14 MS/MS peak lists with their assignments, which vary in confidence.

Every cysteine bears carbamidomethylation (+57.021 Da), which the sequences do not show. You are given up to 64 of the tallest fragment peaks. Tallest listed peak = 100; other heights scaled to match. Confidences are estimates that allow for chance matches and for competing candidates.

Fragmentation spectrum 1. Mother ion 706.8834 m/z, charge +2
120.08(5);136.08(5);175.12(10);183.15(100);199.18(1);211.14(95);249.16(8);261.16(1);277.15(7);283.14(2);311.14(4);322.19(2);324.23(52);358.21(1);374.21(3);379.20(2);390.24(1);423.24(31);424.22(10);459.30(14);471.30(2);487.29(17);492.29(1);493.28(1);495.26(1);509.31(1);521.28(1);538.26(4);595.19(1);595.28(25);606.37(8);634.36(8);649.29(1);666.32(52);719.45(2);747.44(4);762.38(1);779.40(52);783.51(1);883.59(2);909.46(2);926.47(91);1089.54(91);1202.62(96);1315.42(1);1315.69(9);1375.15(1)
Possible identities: {"PILYFLAGDTFR": "99%"}
PTMs: none
Monoisotopic mass: 1411.7500 Da
Matched peaks:
m/z 120.08: imm(F)
m/z 136.08: imm(Y)
m/z 175.12: y1
m/z 183.15: a2
m/z 211.14: b2
m/z 249.16: int LY-CO
m/z 261.16: int FL
m/z 277.15: int LY
m/z 283.14: int YF-CO
m/z 311.14: int YF
m/z 322.19: y2
m/z 324.23: b3
m/z 390.24: int ILY
m/z 423.24: y3
m/z 424.22: int LYF
m/z 459.30: a4
m/z 487.29: b4
m/z 495.26: int YFLA
m/z 538.26: y4
m/z 595.28: y5
m/z 606.37: a5
m/z 634.36: b5
m/z 666.32: y6
m/z 719.45: a6
m/z 747.44: b6
m/z 762.38: y7-NH3
m/z 779.40: y7
m/z 926.47: y8
m/z 1089.54: y9
m/z 1202.62: y10
m/z 1315.69: y11

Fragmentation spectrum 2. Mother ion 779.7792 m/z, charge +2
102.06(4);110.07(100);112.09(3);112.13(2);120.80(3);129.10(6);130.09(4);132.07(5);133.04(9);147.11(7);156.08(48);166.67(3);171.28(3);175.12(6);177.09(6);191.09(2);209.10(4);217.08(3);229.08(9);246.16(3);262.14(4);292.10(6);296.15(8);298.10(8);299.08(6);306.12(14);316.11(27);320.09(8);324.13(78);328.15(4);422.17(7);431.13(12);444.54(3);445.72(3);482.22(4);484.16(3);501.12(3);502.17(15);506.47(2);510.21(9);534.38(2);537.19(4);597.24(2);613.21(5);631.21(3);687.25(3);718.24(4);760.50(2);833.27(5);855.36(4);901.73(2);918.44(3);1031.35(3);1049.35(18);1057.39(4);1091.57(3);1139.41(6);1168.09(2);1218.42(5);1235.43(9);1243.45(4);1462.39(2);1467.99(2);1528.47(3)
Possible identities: {"DAHWSEDSEADCH": "99%"}
PTMs: only the fixed ones
Monoisotopic mass: 1557.5426 Da
Matched peaks:
m/z 102.06: imm(E)
m/z 110.07: imm(H)
m/z 133.04: imm(C(cam))
m/z 156.08: y1
m/z 209.10: int AH
m/z 217.08: int SE
m/z 298.10: y2-H2O
m/z 306.12: b3-H2O
m/z 316.11: y2
m/z 324.13: b3
m/z 431.13: y3
m/z 482.22: a4
m/z 484.16: y4-H2O
m/z 502.17: y4
m/z 510.21: b4
m/z 613.21: y5-H2O
m/z 631.21: y5
m/z 718.24: y6
m/z 833.27: y7
m/z 1031.35: y9-H2O
m/z 1049.35: y9
m/z 1057.39: b9
m/z 1235.43: y10
m/z 1243.45: b11

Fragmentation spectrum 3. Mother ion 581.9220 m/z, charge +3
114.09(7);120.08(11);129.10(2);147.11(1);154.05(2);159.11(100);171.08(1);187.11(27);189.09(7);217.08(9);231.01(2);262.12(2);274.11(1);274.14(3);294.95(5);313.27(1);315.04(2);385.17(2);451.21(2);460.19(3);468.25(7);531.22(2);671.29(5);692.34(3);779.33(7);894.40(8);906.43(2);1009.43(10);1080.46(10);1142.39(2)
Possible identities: {"SVSEGGFADSDSHSSFK": "99%"}
PTMs: none
Monoisotopic mass: 1742.7384 Da
Matched peaks:
m/z 120.08: imm(F)
m/z 129.10: y1-H2O
m/z 147.11: y1
m/z 159.11: a2
m/z 187.11: b2
m/z 189.09: int SE-CO
m/z 217.08: int SE
m/z 262.12: int GGF
m/z 274.11: int SEG
m/z 274.14: b3
m/z 385.17: b4-H2O
m/z 468.25: y4
m/z 671.29: y13^2
m/z 692.34: y6
m/z 779.33: y15^2
m/z 894.40: y8
m/z 1009.43: y9
m/z 1080.46: y10

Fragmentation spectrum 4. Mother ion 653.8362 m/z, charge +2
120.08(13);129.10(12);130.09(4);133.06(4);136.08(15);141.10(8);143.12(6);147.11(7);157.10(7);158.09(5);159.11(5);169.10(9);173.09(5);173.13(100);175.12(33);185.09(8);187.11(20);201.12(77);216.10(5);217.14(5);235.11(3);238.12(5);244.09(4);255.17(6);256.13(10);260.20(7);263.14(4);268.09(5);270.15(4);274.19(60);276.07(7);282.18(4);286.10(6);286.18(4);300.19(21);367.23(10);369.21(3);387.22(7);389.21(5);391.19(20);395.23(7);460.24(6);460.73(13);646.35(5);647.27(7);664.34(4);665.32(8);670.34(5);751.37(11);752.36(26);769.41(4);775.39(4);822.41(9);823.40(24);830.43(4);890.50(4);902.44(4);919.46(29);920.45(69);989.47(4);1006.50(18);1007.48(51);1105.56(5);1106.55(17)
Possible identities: {"SLVSPASFEN(deam)VR": "99%"}
PTMs: deamidation on N10
Monoisotopic mass: 1305.6565 Da
Matched peaks:
m/z 120.08: imm(F)
m/z 141.10: int PA-CO
m/z 157.10: int SP-CO
m/z 158.09: y1-NH3
m/z 159.11: int VS-CO
m/z 169.10: int PA
m/z 173.13: a2
m/z 175.12: y1
m/z 185.09: int SP
m/z 187.11: int VS
m/z 201.12: b2
m/z 235.11: int SF
m/z 238.12: int SPA-H2O
m/z 256.13: int SPA
m/z 274.19: y2
m/z 282.18: b3-H2O
m/z 300.19: b3
m/z 369.21: b4-H2O
m/z 387.22: b4
m/z 389.21: y3
m/z 460.73: y8^2
m/z 647.27: int PASFEN(deam)
m/z 665.32: y5
m/z 752.36: y6
m/z 823.40: y7
m/z 902.44: y8-H2O
m/z 920.45: y8
m/z 989.47: y9-H2O
m/z 1007.48: y9
m/z 1106.55: y10

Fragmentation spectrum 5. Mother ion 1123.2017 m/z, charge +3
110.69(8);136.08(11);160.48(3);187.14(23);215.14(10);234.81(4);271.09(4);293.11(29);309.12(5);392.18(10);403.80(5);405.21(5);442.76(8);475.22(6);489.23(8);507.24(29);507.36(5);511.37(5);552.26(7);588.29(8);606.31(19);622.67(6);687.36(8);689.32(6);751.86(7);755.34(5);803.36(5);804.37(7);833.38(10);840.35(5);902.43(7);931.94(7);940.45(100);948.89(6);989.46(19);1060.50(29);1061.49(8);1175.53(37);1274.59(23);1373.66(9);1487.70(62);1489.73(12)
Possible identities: {"GKVTREDM(ox)SSLMHTIYEVVDASVNHSSGSSK": "45%", "GKVTREDMSSLM(ox)HTIYEVVDASVNHSSGSSK": "45%"}
These differ only in where the modification sits.
Matched peaks (top candidate):
m/z 136.08: imm(Y)
m/z 187.14: int TI-CO
m/z 215.14: int TI
m/z 293.11: int YE
m/z 392.18: int YEV
m/z 507.24: int TIYE
m/z 552.26: y6
m/z 689.32: y7
m/z 751.86: y15^2
m/z 803.36: y8
m/z 833.38: y16^2
m/z 902.43: y9
m/z 931.94: y18-NH3^2
m/z 940.45: y18^2
m/z 989.46: y10
m/z 1060.50: y11
m/z 1061.49: y29^3
m/z 1175.53: y12
m/z 1274.59: y13
m/z 1373.66: y14

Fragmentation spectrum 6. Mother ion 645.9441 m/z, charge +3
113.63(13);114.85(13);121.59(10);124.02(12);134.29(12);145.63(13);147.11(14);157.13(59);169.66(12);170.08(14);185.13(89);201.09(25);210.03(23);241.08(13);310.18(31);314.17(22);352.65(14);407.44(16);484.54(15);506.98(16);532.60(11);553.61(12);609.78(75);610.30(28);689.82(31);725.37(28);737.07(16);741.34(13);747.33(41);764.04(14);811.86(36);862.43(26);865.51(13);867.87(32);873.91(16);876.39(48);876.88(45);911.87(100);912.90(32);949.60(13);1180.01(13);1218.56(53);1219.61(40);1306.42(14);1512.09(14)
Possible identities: {"IAEEDCPCVHNEATYK": "90%"}
PTMs: only the fixed ones
Monoisotopic mass: 1934.8139 Da
Matched peaks:
m/z 147.11: y1
m/z 157.13: a2
m/z 185.13: b2
m/z 310.18: y2
m/z 314.17: b3
m/z 609.78: y10^2
m/z 911.87: y15^2
m/z 1218.56: y10

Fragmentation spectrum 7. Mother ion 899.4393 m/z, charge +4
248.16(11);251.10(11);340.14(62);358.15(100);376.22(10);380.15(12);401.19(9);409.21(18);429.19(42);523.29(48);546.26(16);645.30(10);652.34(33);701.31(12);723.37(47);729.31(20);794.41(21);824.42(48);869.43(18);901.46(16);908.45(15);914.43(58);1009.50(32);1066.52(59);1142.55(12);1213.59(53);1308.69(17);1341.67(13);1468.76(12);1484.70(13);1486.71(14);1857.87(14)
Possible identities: {"GYHAGGWGKPPVDETGKPLYGDVFGTNAAEFQTK": "90%"}
PTMs: none
Monoisotopic mass: 3593.7215 Da
Matched peaks:
m/z 248.16: y2
m/z 340.14: b3-H2O
m/z 358.15: b3
m/z 376.22: y3
m/z 401.19: a4
m/z 409.21: int PPVD
m/z 429.19: b4
m/z 523.29: y4
m/z 546.26: b11-NH3^2
m/z 652.34: y5
m/z 701.31: a7
m/z 723.37: y6
m/z 729.31: b7
m/z 794.41: y7
m/z 869.43: b17^2
m/z 908.45: y8
m/z 914.43: b9
m/z 1009.50: y9
m/z 1066.52: y10
m/z 1213.59: y11
m/z 1484.70: y14

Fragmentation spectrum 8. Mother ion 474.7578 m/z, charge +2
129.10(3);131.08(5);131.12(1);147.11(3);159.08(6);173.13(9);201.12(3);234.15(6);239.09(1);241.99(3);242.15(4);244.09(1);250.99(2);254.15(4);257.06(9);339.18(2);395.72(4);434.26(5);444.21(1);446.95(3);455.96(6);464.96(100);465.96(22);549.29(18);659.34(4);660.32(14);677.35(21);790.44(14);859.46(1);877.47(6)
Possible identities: {"ASLQDSLSK": "99%"}
PTMs: none
Monoisotopic mass: 947.4924 Da
Matched peaks:
m/z 129.10: y1-H2O
m/z 131.08: a2
m/z 147.11: y1
m/z 159.08: b2
m/z 173.13: int SL-CO
m/z 201.12: int SL
m/z 234.15: y2
m/z 242.15: int LQ
m/z 244.09: int QD
m/z 254.15: b3-H2O
m/z 339.18: y6^2
m/z 395.72: y7^2
m/z 434.26: y4
m/z 444.21: int SLQD
m/z 549.29: y5
m/z 659.34: y6-H2O
m/z 660.32: y6-NH3
m/z 677.35: y6
m/z 790.44: y7
m/z 859.46: y8-H2O
m/z 877.47: y8

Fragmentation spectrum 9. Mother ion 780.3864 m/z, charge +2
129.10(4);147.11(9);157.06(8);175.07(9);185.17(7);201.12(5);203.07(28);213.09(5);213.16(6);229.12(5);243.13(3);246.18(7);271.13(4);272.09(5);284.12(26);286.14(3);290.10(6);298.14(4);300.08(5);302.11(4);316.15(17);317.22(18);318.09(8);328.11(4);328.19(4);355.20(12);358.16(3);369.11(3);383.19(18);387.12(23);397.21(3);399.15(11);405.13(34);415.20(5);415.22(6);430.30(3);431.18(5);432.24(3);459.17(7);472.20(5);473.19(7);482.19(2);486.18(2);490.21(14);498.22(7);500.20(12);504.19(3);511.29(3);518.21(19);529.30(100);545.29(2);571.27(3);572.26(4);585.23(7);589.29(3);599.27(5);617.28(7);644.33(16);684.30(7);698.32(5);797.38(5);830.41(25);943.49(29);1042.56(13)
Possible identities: {"SDSDLVIWDPDAVK": "99%"}
PTMs: none
Monoisotopic mass: 1558.7515 Da
Matched peaks:
m/z 129.10: y1-H2O
m/z 147.11: y1
m/z 175.07: a2
m/z 185.17: int LV-CO
m/z 201.12: int DL-CO
m/z 203.07: b2
m/z 213.09: int DP
m/z 213.16: int LV
m/z 229.12: int DL
m/z 246.18: y2
m/z 272.09: b3-H2O
m/z 284.12: int PDA
m/z 286.14: int DAV
m/z 290.10: b3
m/z 298.14: int SDL-H2O
m/z 300.08: int DSD-H2O
m/z 302.11: int WD
m/z 316.15: int SDL
m/z 317.22: y3
m/z 318.09: int DSD
m/z 328.11: int DPD
m/z 328.19: int DLV
m/z 383.19: int PDAV
m/z 387.12: b4-H2O
m/z 399.15: int DPDA
m/z 405.13: b4
m/z 415.20: int IWD
m/z 415.22: y4-NH3
m/z 431.18: int DSDL
m/z 432.24: y4
m/z 490.21: a5
m/z 500.20: b5-H2O
m/z 511.29: y5-H2O
m/z 518.21: b5
m/z 529.30: y5
m/z 589.29: a6
m/z 599.27: b6-H2O
m/z 617.28: b6
m/z 644.33: y6
m/z 830.41: y7
m/z 943.49: y8
m/z 1042.56: y9

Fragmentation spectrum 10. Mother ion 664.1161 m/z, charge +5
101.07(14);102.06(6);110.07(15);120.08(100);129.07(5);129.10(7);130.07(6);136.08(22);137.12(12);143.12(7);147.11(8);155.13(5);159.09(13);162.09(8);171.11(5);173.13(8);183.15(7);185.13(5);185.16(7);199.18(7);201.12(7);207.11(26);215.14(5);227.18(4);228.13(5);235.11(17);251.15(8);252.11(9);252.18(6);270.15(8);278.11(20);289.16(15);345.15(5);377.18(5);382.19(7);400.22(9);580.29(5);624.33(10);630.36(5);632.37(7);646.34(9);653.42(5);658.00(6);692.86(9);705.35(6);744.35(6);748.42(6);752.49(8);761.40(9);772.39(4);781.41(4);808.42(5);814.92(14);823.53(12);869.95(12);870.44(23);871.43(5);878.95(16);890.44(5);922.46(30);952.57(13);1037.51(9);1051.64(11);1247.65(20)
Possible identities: {"LVN(deam)FYADWCRFSQMLHPIFEEASDVIK": "60%", "LVNFYADWCRFSQMLHPIFEEASDVIK via the M+1 peak": "25%", "LVNFYADWCRFSQ(deam)MLHPIFEEASDVIK": "5%"}
Matched peaks (top candidate):
m/z 101.07: imm(Q)
m/z 102.06: imm(E)
m/z 110.07: imm(H)
m/z 120.08: imm(F)
m/z 129.10: y1-H2O
m/z 136.08: imm(Y)
m/z 147.11: y1
m/z 159.09: imm(W)
m/z 185.16: a2
m/z 207.11: int YA-CO
m/z 235.11: int YA
m/z 251.15: int LH
m/z 382.19: int MLH
m/z 624.33: y11^2
m/z 632.37: y6
m/z 692.86: y12^2
m/z 761.40: y7
m/z 814.92: y14^2
m/z 869.95: y15-H2O^2
m/z 870.44: y15-NH3^2
m/z 878.95: y15^2
m/z 890.44: y8
m/z 922.46: y16^2
m/z 1037.51: y9
m/z 1247.65: y11

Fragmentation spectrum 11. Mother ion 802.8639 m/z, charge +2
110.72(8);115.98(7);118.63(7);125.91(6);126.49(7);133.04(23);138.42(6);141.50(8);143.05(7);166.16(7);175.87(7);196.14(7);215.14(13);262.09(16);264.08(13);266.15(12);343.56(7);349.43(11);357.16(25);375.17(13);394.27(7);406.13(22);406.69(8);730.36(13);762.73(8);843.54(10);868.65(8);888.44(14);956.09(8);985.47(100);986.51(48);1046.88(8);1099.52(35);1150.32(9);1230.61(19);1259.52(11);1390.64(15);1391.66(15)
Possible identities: {"ITCMNPSAYQRTY": "90%"}
PTMs: only the fixed ones
Monoisotopic mass: 1603.7123 Da
Matched peaks:
m/z 133.04: imm(C(cam))
m/z 215.14: b2
m/z 357.16: b3-H2O
m/z 375.17: b3
m/z 406.13: int CMN
m/z 730.36: y5
m/z 985.47: y8
m/z 1099.52: y9

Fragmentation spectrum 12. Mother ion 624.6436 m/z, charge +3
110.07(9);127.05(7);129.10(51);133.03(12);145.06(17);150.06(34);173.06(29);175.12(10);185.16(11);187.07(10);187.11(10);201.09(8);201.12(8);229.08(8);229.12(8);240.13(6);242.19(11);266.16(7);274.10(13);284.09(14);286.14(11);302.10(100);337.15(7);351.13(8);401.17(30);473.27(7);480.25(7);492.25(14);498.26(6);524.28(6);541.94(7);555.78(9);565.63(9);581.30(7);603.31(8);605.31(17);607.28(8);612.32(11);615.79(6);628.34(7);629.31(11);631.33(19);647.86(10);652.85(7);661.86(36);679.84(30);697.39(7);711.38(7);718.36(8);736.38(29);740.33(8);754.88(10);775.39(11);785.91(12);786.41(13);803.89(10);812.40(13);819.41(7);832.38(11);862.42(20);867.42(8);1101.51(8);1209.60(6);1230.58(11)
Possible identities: {"DGEVIKESKQEHKDVM": "99%"}
PTMs: none
Monoisotopic mass: 1870.9095 Da
Matched peaks:
m/z 110.07: imm(H)
m/z 145.06: a2
m/z 150.06: y1
m/z 173.06: b2
m/z 187.07: int GE
m/z 201.12: int EV-CO
m/z 229.12: int EV
m/z 242.19: int IK
m/z 266.16: int HK
m/z 274.10: a3
m/z 284.09: b3-H2O
m/z 286.14: int GEV
m/z 302.10: b3
m/z 401.17: b4
m/z 473.27: int KESK
m/z 480.25: int HKDV
m/z 492.25: y4
m/z 524.28: y13^3
m/z 607.28: y10-NH3^2
m/z 615.79: y10^2
m/z 629.31: y5
m/z 679.84: y11^2
m/z 736.38: y12^2
m/z 740.33: y6-H2O
m/z 754.88: b13^2
m/z 785.91: y13^2
m/z 786.41: y13^2 13C
m/z 803.89: b14-NH3^2
m/z 812.40: b14^2
m/z 1230.58: y10

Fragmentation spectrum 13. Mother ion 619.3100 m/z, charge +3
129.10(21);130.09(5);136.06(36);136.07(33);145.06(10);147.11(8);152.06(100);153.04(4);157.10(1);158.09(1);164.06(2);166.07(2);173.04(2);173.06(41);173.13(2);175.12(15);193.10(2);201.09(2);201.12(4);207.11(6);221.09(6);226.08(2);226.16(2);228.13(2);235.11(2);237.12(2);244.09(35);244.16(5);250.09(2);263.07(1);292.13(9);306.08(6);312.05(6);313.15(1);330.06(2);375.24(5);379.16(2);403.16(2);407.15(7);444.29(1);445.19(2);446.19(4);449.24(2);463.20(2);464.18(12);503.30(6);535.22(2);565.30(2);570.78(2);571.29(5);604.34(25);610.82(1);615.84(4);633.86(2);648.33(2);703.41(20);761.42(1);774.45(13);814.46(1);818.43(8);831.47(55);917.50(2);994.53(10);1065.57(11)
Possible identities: {"(carb)-Q(deam)WFREAYGAVTQTVR": "85%", "(carb)-QWFREAYGAVTQTVR via the M+1 peak": "15%"}
Deamidation and a 13C precursor both add about 1 Da.
PTMs: carbamylation on the N-terminus and deamidation on Q1
Monoisotopic mass: 1854.9013 Da
Matched peaks (top candidate):
m/z 136.07: imm(Y)
m/z 145.06: a1
m/z 158.09: y1-NH3
m/z 173.06: b1
m/z 173.13: int VT-CO
m/z 175.12: y1
m/z 193.10: int YG-CO
m/z 201.09: int EA
m/z 201.12: int VT
m/z 207.11: int AY-CO
m/z 221.09: int YG
m/z 228.13: int GAV
m/z 235.11: int AY
m/z 292.13: int AYG
m/z 375.24: y3
m/z 503.30: y4
m/z 604.34: y5
m/z 703.41: y6
m/z 774.45: y7
m/z 831.47: y8
m/z 994.53: y9
m/z 1065.57: y10

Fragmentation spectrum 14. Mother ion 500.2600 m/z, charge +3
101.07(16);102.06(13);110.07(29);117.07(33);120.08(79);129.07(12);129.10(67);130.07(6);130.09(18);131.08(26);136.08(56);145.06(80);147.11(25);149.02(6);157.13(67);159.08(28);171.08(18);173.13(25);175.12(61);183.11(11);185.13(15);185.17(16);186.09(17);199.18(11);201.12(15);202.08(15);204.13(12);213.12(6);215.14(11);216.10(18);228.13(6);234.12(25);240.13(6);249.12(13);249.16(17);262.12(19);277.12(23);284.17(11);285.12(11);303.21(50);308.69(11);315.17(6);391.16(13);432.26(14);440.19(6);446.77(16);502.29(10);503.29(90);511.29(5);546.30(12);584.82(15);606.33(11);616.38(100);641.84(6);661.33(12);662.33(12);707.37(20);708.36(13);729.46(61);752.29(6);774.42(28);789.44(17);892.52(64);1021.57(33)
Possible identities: {"SGANFEYIIAEKR via the M+1 peak": "90%"}
PTMs: none
Monoisotopic mass: 1496.7623 Da
Matched peaks:
m/z 101.07: int GA-CO
m/z 102.06: imm(E)
m/z 117.07: a2
m/z 120.08: imm(F)
m/z 129.07: int GA
m/z 136.08: imm(Y)
m/z 145.06: b2
m/z 157.13: int IA-CO
m/z 175.12: y1
m/z 185.13: int IA
m/z 186.09: int AN
m/z 216.10: b3
m/z 234.12: int NF-CO
m/z 249.12: int FE-CO
m/z 262.12: int NF
m/z 277.12: int FE
m/z 303.21: y2
m/z 308.69: y5^2
m/z 391.16: int NFE
m/z 432.26: y3
m/z 446.77: y7^2
m/z 502.29: y8-H2O^2
m/z 503.29: y4
m/z 511.29: y8^2
m/z 584.82: y9^2
m/z 616.38: y5
m/z 641.84: y10^2
m/z 662.33: b12^2
m/z 729.46: y6
m/z 752.29: b7-NH3
m/z 892.52: y7
m/z 1021.57: y8

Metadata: Origin (species): Homo sapiens. Fragmentation was carried out by HCD.